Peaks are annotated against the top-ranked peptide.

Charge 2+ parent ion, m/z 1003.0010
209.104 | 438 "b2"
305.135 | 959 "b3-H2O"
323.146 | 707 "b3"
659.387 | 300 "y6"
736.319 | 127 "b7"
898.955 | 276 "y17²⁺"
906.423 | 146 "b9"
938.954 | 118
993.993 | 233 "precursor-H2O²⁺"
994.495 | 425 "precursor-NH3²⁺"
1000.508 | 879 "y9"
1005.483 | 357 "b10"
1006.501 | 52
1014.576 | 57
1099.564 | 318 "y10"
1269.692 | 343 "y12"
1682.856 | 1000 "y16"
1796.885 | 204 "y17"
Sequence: HANPC(cam)GVAVVPEDEGGIRK
Certainty: 90%
PTMs: carbamidomethylation on C5
Calculated monoisotopic mass: 2003.9847 Da
Error: +1.4 ppm
Share of listed intensity explained: 97%
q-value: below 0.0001
Source protein: Bifunctional purine biosynthesis protein PurH (purH, Q88DK3)
Location: 289-307
Residues whose order the peaks leave open: H1-A2, P4-V7, A8-V9, P11-D13, E14-K19

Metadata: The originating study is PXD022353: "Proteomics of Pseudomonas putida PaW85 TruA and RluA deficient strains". The sample was taken from Pseudomonas putida KT2440. Experimental condition: strain: PaW85 (KT2440 isogenic); material: whole cells; genotype: truA deletion; medium: M9 glucose + casamino acids; time: mid-log phase. Digest: trypsin. Instrument used: LTQ Orbitrap XL.